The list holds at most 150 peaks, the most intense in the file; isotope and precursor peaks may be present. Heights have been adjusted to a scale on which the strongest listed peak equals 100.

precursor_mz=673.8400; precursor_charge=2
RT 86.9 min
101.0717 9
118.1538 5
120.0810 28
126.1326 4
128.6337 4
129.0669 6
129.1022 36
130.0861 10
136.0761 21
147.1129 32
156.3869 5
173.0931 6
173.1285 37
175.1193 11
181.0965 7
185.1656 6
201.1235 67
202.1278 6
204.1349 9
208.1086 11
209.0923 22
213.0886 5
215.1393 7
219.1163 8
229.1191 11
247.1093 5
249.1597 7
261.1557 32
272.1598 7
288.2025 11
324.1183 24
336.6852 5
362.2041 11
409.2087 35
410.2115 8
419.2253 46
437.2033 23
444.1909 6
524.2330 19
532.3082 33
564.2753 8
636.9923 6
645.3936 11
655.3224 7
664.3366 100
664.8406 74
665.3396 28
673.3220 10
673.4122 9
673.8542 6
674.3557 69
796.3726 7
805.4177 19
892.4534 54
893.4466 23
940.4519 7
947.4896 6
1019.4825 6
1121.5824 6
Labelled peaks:
101.0717,a1
129.1022,y1-H2O
130.0861,y1-NH3
147.1129,y1
173.1285,int IS-CO
201.1235,int IS
202.1278,int IS 13C
204.1349,y2
208.1086,b2-H2O
209.0923,b2-NH3
213.0886,int PD
229.1191,int DI
261.1557,y3
272.1598,int LGT
324.1183,b3-NH3
362.2041,y4
419.2253,y5
437.2033,b4-NH3
524.2330,b5-NH3
532.3082,y6
645.3936,y7
664.3366,precursor-H2O++
664.8406,precursor-H2O++ 13C
665.3396,precursor-H2O++ 13C2
796.3726,b7-H2O
805.4177,y8
892.4534,y9
Putative IDs:
* QPDISC[Carbamidomethyl]ILGTGGK picked at isotope +1 (probable)
Matched intensity: 67% | From protein: Nuclear pore complex protein Nup107 (NUP107, P57740) | Protein's organism: Homo sapiens | Measured neutral mass: 1345.665 Da (M+1 peak)

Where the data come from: The sample was prepared from Homo sapiens. Digested with trypsin. Fragmentation by HCD.